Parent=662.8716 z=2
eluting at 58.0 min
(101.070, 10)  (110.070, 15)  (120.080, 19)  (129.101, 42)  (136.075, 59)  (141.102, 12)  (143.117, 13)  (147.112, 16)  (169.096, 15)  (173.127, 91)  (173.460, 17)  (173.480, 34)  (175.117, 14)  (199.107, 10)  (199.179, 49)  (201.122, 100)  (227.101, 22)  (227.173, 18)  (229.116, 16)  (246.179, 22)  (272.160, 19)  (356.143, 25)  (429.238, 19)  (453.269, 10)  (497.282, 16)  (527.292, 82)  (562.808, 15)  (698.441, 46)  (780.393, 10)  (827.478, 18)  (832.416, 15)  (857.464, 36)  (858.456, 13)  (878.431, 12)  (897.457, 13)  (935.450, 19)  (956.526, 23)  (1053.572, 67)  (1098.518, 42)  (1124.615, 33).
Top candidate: TVAPEEPIIEVK
Conf.: 99%
Next best: none
Modified residues: none
Chemical formula: C60H101N13O20
Intensity explained: 67%
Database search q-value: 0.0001
Stretches of unproven order: T1-V2, P7-E10
Annotation: {"b_2": 201.122, "a_2": 173.127, "y_9(2+)": 527.292, "y_9": 1053.572, "internal II-CO": 199.179, "y_6": 698.441, "y_1-H2O": 129.101, "y_10": 1124.615, "internal PEE": 356.143, "y_8": 956.526, "internal PE": 227.101, "y_2": 246.179, "b_3": 272.160, "internal II": 227.173, "y_7": 827.478, "y_1": 147.112, "internal EV": 229.116, "y_10(2+)": 562.808, "internal AP": 169.096, "internal AP-CO": 141.102, "internal PE-CO": 199.107, "internal EPII": 453.269}

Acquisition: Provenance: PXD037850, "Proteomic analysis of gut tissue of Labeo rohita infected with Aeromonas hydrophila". Taxon: Labeo rohita. Sample conditions: material: intestine tissue; treatment: vehicle (PBS injection); time: 48 hours post infection. Enzymatic digestion was performed using trypsin. MS2 spectra: HCD, acquired on Orbitrap Fusion.